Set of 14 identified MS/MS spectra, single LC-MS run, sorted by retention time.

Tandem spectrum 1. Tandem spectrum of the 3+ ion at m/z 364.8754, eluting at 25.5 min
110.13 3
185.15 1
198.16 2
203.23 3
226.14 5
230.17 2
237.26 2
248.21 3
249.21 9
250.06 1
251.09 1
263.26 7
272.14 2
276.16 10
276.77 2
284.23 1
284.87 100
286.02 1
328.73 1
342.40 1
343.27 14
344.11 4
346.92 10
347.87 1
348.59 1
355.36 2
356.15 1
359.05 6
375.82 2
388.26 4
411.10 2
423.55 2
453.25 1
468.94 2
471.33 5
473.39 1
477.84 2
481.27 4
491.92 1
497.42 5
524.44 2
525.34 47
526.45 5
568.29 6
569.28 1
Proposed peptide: [+229.1629]-TGHPQAPR 0.99
Fragment annotation:
110.13	Imm-H
263.26	b3++
284.87	y5++
343.27	y3
375.82	b5++
388.26	b2
471.33	y4
497.42	a3
525.34	b3
526.45	b3 iso1
568.29	y5
569.28	y5 iso1

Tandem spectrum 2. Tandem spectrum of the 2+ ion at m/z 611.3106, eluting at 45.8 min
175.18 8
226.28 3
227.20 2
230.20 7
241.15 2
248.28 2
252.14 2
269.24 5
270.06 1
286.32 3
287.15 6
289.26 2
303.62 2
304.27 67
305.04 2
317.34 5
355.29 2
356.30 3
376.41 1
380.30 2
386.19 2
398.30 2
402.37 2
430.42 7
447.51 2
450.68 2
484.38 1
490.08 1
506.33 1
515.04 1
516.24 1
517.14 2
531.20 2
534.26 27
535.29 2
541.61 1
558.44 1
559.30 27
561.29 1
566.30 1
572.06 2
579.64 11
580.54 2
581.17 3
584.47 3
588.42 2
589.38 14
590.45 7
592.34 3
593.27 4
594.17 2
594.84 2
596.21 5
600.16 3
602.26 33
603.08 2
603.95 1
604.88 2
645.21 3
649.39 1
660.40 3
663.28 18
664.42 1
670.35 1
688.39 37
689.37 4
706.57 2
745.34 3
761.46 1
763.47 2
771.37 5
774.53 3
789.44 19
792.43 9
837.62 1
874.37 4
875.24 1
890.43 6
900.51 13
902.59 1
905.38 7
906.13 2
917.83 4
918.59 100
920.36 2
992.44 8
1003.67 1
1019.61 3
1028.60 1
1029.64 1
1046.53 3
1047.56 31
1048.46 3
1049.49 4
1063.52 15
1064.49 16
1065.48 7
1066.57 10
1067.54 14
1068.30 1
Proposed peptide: [+229.1629]-SLEETEER 0.99
Fragment annotation:
175.18	y1
287.15	y2-NH3
304.27	y2
317.34	b1
430.42	b2
534.26	y4
535.29	y4 iso1
559.30	b3
602.26	precursor-H2O++
660.40	a4
663.28	y5
664.42	y5 iso1
688.39	b4
689.37	b4 iso1
771.37	b5-H2O
789.44	b5
792.43	y6
900.51	b6-H2O
905.38	y7
918.59	b6
1047.56	b7
1048.46	b7 iso1

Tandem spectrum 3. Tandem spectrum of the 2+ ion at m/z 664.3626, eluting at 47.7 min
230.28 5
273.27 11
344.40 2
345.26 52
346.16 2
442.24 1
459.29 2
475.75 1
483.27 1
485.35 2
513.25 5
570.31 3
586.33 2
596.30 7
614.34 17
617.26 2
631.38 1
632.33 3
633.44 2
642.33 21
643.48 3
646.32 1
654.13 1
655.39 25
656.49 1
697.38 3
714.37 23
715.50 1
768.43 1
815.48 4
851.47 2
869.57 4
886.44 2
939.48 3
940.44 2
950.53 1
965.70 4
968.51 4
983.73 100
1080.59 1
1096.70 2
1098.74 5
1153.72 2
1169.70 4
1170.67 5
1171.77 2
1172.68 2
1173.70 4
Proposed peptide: [+229.1629]-DPATPGTVQGR 0.99
Fragment annotation:
345.26	b1
459.29	y4
513.25	b3
586.33	a4
596.30	b4-H2O
614.34	b4
617.26	y6
655.39	precursor-H2O++
697.38	y7-NH3
714.37	y7
715.50	y7 iso1
815.48	y8
851.47	b7-H2O
965.70	y10-H2O
968.51	b8
983.73	y10
1096.70	b9

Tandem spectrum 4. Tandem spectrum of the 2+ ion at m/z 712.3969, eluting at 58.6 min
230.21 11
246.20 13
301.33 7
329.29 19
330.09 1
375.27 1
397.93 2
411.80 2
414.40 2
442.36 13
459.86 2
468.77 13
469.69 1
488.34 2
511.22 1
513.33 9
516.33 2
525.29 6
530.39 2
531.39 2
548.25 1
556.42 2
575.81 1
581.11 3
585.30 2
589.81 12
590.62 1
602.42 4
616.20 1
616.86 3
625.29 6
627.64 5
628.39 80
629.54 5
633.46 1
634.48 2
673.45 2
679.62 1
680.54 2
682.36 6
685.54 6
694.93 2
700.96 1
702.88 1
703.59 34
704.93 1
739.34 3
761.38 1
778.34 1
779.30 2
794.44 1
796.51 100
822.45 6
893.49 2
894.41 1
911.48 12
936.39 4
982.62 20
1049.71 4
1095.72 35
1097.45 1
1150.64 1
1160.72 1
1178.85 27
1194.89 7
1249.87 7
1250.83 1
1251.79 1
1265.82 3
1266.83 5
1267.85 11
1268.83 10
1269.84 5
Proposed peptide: [+229.1629]-VLADGHNLEAR 0.99
Fragment annotation:
246.20	y2
301.33	a1
329.29	b1
442.36	b2
468.77	b7++
513.33	b3
589.81	b9++
602.42	y5
628.39	b4
629.54	b4 iso1
685.54	b5
703.59	precursor-H2O++
739.34	y6
796.51	y7
822.45	b6
911.48	y8
936.39	b7
982.62	y9
1049.71	b8
1095.72	y10
1178.85	b9
1249.87	b10
1250.83	b10 iso1

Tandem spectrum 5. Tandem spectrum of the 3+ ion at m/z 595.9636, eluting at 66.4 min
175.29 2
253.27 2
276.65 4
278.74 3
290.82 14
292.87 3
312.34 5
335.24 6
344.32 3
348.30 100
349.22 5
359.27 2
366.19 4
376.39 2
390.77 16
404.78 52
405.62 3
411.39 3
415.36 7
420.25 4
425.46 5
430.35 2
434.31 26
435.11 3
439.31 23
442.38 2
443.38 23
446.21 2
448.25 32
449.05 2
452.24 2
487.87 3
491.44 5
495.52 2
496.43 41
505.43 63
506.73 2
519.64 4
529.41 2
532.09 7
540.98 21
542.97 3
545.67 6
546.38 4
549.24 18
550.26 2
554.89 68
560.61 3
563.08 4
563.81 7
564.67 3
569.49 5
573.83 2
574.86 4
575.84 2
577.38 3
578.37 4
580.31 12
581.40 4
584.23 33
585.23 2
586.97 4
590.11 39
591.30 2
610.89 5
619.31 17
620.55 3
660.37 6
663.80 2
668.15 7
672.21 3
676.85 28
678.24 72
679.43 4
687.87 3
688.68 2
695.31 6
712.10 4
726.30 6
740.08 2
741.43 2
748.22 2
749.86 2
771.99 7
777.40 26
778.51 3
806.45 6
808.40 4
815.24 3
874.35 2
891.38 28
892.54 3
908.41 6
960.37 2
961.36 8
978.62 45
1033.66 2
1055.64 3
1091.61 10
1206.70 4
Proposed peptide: [+229.1629]-GGVHDLSNVEDVC[+57.0215]R 0.99
Fragment annotation:
175.29	y1
290.82	b4++
335.24	y2
344.32	b2
348.30	b5++
404.78	b6++
415.36	a3
434.31	y3
435.11	y3 iso1
439.31	b7-H2O++
443.38	b3
448.25	b7++
496.43	b8-H2O++
505.43	b8++
549.24	y4
550.26	y4 iso1
554.89	b9++
580.31	b4
581.40	b4 iso1
590.11	precursor-H2O+++
619.31	b10++
676.85	b11++
678.24	y5
679.43	y5 iso1
695.31	b5
777.40	y6
778.51	y6 iso1
808.40	b6
891.38	y7
892.54	y7 iso1
978.62	y8
1091.61	y9
1206.70	y10

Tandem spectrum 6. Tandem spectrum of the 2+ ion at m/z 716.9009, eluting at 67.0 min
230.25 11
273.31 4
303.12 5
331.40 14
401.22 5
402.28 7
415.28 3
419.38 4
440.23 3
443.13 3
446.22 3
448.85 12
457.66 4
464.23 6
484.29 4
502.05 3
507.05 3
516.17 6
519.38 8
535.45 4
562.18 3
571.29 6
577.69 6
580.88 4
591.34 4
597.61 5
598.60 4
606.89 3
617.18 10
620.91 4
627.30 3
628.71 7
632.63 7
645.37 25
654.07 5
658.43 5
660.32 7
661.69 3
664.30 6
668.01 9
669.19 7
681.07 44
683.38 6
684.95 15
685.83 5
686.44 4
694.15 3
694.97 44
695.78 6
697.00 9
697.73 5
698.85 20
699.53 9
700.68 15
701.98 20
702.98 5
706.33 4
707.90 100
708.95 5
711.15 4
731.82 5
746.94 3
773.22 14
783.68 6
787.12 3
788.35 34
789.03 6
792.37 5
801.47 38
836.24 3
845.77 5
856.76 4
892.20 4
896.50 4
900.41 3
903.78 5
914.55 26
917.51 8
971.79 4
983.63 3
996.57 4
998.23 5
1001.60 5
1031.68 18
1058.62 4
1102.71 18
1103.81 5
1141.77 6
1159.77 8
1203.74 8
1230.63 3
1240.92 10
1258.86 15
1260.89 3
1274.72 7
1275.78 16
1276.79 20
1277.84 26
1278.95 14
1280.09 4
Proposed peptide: [+229.1629]-TANEGVLSGTVR 0.99
Fragment annotation:
331.40	b1
402.28	b2
415.28	y4-NH3
519.38	y5
617.18	a4
627.30	b4-H2O
645.37	b4
707.90	precursor-H2O++
788.35	y8
801.47	b6
896.50	b7-H2O
914.55	b7
917.51	y9
983.63	b8-H2O
1001.60	b8
1031.68	y10
1058.62	b9
1102.71	y11
1103.81	y11 iso1
1141.77	b10-H2O
1159.77	b10
1258.86	b11

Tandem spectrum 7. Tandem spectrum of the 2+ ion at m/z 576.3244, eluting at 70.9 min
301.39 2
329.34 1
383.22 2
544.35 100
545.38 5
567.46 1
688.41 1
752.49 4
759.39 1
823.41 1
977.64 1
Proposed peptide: [+229.1629]-VM[+15.9949]LYPQR 0.90
Fragment annotation:
329.34	b1
752.49	b4
977.64	b6

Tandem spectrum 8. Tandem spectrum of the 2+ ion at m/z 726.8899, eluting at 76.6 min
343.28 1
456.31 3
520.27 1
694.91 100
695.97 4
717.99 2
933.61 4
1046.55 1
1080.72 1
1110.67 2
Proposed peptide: [+229.1629]-IIQYGEM[+15.9949]PTR 0.90
Fragment annotation:
343.28	b1
456.31	b2
520.27	y4
717.99	precursor-H2O++
933.61	b6
1080.72	b7

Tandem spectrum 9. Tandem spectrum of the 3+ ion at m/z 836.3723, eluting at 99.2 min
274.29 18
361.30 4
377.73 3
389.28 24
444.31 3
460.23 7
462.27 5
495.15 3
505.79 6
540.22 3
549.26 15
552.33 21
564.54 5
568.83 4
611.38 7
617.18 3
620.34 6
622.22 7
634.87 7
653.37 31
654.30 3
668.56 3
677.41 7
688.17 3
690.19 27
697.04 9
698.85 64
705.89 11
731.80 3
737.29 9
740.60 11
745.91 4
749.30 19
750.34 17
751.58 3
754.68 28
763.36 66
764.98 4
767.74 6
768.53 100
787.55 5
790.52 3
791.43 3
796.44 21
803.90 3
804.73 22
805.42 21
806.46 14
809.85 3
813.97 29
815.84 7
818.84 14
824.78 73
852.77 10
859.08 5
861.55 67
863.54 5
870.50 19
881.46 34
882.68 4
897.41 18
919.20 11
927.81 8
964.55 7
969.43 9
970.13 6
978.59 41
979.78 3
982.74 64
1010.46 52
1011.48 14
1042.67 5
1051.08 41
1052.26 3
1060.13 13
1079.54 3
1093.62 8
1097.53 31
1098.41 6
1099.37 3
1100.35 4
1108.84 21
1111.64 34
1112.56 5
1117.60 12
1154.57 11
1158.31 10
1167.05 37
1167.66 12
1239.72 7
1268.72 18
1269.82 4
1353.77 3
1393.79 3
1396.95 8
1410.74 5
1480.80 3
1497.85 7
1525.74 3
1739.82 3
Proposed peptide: [+229.1629]-MTC[+57.0215]DC[+57.0215]LSGNQETLDTYDVR 0.99
Fragment annotation:
274.29	y2
361.30	b1
389.28	y3
444.31	b2-H2O
462.27	b2
549.26	b7++
552.33	y4
611.38	y10-H2O++
620.34	y10++
622.22	b3
634.87	b9++
653.37	y5
654.30	y5 iso1
677.41	y11++
697.04	y12-H2O++
698.85	b10++
705.89	y12++
737.29	b4
740.60	y13-H2O++
749.30	y13++
763.36	b11++
768.53	y6
813.97	b12++
861.55	b13-H2O++
863.54	y7-H2O
870.50	b13++
881.46	y7
897.41	b5
919.20	b14-H2O++
927.81	b14++
964.55	y8-H2O
969.43	b15-H2O++
978.59	b15++
982.74	y8
1010.46	b6
1011.48	b6 iso1
1051.08	b16-H2O++
1060.13	b16++
1079.54	b7-H2O
1093.62	y9-H2O
1097.53	b7
1098.41	b7 iso1
1111.64	y9
1112.56	y9 iso1
1117.60	b17++
1154.57	b8
1158.31	b18-H2O++
1167.05	b18++
1239.72	y10
1268.72	b9
1269.82	b9 iso1
1353.77	y11
1410.74	y12
1497.85	y13
1525.74	b11
1739.82	b13

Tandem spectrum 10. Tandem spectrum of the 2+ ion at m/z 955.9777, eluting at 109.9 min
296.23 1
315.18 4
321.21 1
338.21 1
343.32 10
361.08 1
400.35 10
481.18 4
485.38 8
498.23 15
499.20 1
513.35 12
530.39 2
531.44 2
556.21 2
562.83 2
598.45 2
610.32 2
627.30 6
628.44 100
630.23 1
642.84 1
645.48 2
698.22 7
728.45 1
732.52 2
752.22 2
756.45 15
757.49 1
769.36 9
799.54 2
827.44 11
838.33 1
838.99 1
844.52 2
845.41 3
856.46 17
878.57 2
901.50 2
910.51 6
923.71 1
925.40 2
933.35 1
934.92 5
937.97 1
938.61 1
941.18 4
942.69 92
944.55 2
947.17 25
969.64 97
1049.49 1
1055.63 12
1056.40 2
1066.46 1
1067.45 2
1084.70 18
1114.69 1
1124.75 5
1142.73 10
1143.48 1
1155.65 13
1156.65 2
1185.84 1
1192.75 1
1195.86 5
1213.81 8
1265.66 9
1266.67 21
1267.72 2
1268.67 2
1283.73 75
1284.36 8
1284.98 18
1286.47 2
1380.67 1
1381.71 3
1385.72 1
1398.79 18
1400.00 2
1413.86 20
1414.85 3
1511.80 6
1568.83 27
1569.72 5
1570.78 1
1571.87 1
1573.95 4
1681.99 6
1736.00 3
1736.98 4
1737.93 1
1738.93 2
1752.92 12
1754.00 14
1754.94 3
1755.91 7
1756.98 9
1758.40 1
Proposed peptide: [+229.1629]-LGLDQADLSAAEC[+57.0215]YR 0.99
Fragment annotation:
315.18	a1
343.32	b1
400.35	b2
481.18	y3-NH3
485.38	a3 or y8++
498.23	y3
499.20	y3 iso1
513.35	b3
627.30	y4
628.44	b4
698.22	y5
756.45	b5
757.49	b5 iso1
769.36	y6
799.54	a6
827.44	b6
856.46	y7
925.40	b7-NH3
942.69	b7
947.17	precursor-H2O++
969.64	y8
1055.63	b8
1084.70	y9
1124.75	b9-H2O
1142.73	b9
1155.65	y10
1156.65	y10 iso1
1195.86	b10-H2O
1213.81	b10
1265.66	y11-H2O
1266.67	y11-NH3 or b11-H2O
1283.73	y11
1284.98	b11
1381.71	y12-NH3
1398.79	y12
1413.86	b12
1414.85	b12 iso1
1511.80	y13
1568.83	y14
1569.72	y14 iso1
1573.95	b13
1736.98	b14
1737.93	b14 iso1

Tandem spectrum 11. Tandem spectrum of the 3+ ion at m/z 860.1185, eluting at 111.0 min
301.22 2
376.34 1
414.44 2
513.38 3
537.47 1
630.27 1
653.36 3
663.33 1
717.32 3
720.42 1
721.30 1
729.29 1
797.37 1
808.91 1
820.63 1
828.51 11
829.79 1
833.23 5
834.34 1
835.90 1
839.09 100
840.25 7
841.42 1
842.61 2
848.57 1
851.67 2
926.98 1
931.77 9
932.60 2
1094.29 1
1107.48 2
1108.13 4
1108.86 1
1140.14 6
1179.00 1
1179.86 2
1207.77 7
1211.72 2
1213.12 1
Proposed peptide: [+229.1629]-APM[+15.9949]GDSIRPEWMELGTSVK[+229.1629] 0.90
Fragment annotation:
301.22	b1
717.32	b5
931.77	y14++

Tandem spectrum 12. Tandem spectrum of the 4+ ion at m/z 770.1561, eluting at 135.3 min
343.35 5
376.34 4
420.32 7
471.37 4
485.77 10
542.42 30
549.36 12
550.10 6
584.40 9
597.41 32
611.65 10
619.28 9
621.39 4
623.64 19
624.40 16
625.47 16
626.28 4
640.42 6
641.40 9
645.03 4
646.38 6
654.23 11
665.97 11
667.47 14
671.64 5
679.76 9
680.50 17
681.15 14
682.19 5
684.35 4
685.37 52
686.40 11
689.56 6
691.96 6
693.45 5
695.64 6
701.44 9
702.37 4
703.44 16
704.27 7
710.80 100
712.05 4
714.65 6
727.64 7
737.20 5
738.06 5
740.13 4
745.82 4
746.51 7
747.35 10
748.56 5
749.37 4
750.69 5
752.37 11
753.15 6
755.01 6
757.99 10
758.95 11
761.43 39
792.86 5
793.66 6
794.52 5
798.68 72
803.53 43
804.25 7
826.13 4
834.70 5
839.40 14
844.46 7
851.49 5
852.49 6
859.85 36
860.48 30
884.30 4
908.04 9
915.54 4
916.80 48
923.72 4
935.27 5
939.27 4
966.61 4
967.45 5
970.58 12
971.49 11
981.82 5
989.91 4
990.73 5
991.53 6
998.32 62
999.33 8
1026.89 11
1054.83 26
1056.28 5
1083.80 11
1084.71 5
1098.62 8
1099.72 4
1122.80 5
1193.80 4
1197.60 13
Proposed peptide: [+229.1629]-LAGLTPGMLYLLNNQPHYPWQHER 0.99
Fragment annotation:
471.37	b3
542.42	b9++
584.40	b4
665.97	y15+++
667.47	b5-H2O
685.37	b5
686.40	b5 iso1
703.44	y16+++
747.35	y17+++
798.68	y19+++
803.53	y12++
839.40	b7
852.49	y6
859.85	y13++
916.80	y14++
970.58	b8
998.32	y15++
1054.83	y16++

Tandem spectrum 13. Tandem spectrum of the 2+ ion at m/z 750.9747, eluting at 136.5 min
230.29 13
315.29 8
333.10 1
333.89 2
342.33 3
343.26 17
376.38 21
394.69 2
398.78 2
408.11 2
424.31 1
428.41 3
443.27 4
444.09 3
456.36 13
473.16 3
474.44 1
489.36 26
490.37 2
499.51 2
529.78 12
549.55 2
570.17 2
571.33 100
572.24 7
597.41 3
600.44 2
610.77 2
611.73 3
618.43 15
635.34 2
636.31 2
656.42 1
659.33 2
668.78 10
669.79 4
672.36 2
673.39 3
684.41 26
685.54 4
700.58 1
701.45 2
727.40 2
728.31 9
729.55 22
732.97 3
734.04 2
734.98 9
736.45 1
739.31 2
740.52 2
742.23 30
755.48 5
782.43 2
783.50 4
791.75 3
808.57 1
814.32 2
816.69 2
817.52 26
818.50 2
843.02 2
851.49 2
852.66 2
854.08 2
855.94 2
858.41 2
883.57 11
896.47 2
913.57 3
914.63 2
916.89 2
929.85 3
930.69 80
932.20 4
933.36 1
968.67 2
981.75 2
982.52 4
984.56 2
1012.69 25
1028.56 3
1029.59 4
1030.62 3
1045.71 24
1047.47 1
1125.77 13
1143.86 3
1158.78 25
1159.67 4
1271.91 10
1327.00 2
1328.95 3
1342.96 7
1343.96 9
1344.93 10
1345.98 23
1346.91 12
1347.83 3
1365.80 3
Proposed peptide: [+229.1629]-LLDLAQELK[+229.1629] 0.99
Fragment annotation:
315.29	a1
343.26	b1
376.38	y1
428.41	a2
456.36	b2
489.36	y2
490.37	y2 iso1
571.33	b3
572.24	b3 iso1
600.44	y3-H2O
618.43	y3
684.41	b4
685.54	b4 iso1
729.55	y4-NH3
742.23	precursor-H2O++
755.48	b5
817.52	y5
818.50	y5 iso1
883.57	b6
913.57	y6-NH3
930.69	y6
1012.69	b7
1028.56	y7-NH3
1045.71	y7
1125.77	b8
1158.78	y8
1159.67	y8 iso1

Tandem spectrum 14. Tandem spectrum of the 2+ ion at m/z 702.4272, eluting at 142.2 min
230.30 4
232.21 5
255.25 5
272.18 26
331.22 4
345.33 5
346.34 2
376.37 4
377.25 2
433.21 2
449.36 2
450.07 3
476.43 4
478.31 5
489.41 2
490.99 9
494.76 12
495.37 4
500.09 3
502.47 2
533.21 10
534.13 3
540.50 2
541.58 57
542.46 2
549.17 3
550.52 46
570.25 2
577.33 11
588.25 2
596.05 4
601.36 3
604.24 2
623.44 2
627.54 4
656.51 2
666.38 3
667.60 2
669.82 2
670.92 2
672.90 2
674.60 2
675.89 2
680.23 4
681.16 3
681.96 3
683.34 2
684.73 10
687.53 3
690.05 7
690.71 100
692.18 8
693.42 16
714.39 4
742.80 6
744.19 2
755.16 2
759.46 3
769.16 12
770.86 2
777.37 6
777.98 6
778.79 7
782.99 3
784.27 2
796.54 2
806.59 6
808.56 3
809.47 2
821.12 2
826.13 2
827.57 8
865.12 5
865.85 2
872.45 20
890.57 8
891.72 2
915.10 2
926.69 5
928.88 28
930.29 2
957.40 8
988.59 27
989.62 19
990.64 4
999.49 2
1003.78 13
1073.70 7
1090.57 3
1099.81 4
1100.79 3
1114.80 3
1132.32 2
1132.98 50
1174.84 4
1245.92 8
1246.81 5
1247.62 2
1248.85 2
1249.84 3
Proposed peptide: [+229.1629]-TFVLSLLEPR 0.99
Fragment annotation:
255.25	y2-NH3
272.18	y2
331.22	b1
478.31	b2
577.33	b3
627.54	y5
690.71	b4
693.42	precursor-H2O++
714.39	y6
759.46	b5-H2O
827.57	y7
872.45	b6-H2O
890.57	b6
891.72	b6 iso1
926.69	y8
1003.78	b7
1073.70	y9
1114.80	b8-H2O
1132.98	b8

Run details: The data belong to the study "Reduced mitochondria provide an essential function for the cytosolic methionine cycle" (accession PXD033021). Taxonomy: Paratrimastix pyriformis. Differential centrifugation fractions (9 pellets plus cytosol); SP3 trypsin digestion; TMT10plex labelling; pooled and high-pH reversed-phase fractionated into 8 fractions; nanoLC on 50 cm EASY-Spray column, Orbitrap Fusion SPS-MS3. Sample details: material: cells; tmt channels: differential centrifugation subcellular fractions (LOPIT). Digestion: trypsin. Fragmentation: CID; instrument: Orbitrap Fusion. Fragments were measured at unit resolution, so match them within 0.5 m/z.